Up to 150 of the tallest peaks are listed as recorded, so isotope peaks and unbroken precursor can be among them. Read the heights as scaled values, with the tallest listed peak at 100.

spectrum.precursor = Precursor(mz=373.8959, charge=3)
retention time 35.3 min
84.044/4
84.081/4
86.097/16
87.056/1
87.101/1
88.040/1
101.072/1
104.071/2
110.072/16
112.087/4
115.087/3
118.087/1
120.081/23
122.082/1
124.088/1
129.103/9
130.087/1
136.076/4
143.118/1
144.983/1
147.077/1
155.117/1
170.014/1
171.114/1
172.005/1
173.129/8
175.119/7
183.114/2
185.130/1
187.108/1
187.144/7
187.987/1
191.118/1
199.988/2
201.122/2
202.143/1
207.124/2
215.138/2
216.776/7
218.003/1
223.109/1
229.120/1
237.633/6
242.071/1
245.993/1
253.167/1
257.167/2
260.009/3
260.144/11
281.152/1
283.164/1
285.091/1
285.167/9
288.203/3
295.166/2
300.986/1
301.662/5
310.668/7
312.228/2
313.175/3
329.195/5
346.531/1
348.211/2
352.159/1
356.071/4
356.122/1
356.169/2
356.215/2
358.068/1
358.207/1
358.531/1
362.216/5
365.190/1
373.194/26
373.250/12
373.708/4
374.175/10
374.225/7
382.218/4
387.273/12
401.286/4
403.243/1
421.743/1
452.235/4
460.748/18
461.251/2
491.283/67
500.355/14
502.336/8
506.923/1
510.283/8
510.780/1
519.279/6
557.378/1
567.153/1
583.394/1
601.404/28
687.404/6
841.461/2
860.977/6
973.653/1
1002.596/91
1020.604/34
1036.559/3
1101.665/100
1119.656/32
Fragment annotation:
118.087  y1
387.273  y3
500.355  y4
601.404  y5
285.167  b2
382.218  b3
519.279  b4
260.144  b4++
310.668  b5++
1002.596  b8
583.394  y5-H2O
365.190  b3-NH3
301.662  b5-H2O++
358.207  b6-H2O++
491.283  a4
84.044  Imm-Q-NH3
86.097  Imm-L/I
101.072  Imm-Q
110.072  Imm-H
112.087  Imm-R-NH3
87.101  Imm-L/I iso1
Ranked matches: {"RQPHTILRV": 0.98}
Modifications: none
Chemical formula: C49H86N18O12
Theoretical neutral mass: 1118.6673 Da
Bonds covered: 6 of 8
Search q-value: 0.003
Protein: Synaptogyrin-1 (SYNGR1, O43759)
Observed mass: 1118.666 Da

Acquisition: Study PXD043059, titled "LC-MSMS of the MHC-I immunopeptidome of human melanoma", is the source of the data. In terms of species, the sample is from Homo sapiens. Experimental condition: extract: MHC class I immunoprecipitated peptides. The workflow contained no protease digestion step. Acquisition instrument: orbitrap.